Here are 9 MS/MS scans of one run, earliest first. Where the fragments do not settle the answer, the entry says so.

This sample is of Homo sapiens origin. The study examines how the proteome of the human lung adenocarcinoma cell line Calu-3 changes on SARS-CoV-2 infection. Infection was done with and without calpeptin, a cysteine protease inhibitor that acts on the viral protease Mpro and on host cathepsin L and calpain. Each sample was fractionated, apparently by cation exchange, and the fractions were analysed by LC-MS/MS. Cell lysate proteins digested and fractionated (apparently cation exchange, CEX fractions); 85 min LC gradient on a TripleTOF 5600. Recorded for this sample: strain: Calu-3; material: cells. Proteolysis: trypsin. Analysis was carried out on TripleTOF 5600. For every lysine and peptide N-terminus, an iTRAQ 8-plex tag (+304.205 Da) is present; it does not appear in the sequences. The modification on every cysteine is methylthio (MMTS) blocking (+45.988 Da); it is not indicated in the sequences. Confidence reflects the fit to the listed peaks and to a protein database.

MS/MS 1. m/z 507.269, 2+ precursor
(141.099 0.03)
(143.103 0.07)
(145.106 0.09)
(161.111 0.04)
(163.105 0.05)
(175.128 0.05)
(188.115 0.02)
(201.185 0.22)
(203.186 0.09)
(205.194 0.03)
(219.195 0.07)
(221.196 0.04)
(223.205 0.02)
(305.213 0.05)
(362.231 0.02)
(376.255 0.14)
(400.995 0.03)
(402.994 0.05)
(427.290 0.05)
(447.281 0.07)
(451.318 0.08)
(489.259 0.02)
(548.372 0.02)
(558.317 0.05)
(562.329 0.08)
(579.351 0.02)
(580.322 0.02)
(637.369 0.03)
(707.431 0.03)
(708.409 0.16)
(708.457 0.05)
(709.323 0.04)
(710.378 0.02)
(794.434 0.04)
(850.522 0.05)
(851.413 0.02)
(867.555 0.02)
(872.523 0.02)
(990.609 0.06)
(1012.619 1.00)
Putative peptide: not identified

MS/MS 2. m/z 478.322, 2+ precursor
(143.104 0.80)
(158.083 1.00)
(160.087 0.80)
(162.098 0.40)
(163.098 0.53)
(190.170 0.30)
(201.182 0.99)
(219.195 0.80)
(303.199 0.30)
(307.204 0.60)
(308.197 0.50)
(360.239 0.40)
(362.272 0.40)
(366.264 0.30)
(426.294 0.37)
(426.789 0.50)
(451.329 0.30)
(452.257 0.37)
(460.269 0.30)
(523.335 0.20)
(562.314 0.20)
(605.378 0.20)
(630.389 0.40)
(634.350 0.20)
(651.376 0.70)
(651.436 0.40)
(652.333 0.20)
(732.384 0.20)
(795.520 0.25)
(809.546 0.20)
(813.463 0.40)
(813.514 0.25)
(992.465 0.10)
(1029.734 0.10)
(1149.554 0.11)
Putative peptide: unidentified

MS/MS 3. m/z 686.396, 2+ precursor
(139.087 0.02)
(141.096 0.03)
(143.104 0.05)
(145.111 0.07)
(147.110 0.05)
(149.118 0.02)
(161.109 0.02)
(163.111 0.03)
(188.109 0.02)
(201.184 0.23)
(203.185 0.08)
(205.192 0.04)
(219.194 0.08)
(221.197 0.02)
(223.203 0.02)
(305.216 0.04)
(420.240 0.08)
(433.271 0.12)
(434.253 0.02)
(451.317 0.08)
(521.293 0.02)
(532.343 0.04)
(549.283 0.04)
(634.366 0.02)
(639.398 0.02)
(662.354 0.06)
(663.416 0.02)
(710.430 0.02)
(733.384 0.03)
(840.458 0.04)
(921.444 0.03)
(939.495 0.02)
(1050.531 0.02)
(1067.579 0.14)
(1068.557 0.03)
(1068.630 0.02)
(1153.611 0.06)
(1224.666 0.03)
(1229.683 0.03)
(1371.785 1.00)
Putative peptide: DELASTK - moderate
Fragment assignments:
b1: 420.240
y1: 451.317
a2: 521.293
b2: 549.283
a3: 634.366
y3: 639.398
b3: 662.354
y4: 710.430
p: 1371.785

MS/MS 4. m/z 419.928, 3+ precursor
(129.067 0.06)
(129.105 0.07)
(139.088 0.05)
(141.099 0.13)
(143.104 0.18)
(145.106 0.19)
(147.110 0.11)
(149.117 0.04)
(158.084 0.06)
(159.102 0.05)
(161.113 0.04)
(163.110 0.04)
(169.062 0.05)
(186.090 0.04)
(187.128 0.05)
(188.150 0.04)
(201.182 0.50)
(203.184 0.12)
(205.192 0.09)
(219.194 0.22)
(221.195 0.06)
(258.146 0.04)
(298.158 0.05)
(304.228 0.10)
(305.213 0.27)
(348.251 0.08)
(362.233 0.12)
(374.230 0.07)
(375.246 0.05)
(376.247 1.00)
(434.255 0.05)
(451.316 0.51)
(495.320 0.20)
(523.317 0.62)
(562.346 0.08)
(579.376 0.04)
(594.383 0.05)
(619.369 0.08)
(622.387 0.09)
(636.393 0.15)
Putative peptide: unidentified

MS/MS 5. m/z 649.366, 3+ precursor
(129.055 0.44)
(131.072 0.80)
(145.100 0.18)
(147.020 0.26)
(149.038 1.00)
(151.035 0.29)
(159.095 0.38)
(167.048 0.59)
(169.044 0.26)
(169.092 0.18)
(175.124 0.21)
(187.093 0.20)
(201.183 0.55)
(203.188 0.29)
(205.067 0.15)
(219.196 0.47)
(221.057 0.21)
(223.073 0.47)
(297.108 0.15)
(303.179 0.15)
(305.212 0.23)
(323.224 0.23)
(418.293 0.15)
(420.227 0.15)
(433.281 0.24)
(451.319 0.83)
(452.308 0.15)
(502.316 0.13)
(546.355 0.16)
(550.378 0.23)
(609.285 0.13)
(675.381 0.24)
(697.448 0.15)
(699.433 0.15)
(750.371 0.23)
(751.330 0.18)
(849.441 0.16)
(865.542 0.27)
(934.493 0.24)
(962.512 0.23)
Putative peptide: QIEAMGFPAFVK - low
Fragment assignments:
whole tag: 305.212
y5²⁺: 433.281
y1: 451.319
b2: 546.355
y2: 550.378
y3: 697.448
y5: 865.542
b6: 934.493

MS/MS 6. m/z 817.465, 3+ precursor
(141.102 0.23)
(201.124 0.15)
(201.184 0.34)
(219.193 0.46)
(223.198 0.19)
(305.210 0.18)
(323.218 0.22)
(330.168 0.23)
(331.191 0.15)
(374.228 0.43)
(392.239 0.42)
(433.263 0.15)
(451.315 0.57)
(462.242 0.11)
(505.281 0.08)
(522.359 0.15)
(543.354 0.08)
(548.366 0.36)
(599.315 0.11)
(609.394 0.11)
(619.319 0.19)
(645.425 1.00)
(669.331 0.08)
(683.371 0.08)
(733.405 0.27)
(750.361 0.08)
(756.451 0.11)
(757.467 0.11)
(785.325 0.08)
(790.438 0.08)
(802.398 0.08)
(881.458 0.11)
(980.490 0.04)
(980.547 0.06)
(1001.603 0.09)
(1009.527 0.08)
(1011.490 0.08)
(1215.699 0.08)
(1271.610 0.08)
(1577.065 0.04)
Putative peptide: none found

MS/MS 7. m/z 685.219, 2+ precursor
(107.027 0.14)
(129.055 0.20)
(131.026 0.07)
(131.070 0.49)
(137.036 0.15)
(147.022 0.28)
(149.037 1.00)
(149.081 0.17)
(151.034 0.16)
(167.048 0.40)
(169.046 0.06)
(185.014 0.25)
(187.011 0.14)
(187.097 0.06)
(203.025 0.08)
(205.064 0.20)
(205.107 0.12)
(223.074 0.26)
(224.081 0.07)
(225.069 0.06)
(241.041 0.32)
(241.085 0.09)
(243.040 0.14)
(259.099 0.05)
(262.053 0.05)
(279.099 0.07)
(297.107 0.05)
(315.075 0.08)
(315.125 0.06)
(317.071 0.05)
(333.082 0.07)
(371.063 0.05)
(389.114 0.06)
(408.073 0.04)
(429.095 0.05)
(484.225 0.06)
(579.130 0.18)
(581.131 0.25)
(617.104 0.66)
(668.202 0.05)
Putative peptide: no confident match

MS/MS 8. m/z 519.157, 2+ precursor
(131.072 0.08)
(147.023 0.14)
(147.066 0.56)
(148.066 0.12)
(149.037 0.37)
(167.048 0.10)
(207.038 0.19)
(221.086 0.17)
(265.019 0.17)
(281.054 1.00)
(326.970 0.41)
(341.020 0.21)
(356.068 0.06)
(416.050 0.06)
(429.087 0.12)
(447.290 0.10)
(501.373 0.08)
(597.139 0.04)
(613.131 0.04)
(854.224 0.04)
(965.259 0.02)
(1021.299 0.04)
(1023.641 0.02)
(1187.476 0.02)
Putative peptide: not identified

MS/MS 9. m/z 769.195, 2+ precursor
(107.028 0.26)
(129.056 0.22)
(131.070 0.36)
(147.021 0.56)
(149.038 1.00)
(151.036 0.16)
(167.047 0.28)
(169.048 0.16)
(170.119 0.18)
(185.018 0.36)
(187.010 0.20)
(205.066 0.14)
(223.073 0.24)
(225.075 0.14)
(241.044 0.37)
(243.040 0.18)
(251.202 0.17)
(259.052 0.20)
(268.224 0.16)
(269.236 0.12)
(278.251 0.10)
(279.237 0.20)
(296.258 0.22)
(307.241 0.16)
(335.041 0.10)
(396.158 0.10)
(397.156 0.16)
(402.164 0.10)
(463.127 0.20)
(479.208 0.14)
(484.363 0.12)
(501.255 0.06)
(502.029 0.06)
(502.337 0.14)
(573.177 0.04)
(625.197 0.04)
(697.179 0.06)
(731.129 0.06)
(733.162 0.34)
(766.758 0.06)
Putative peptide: none found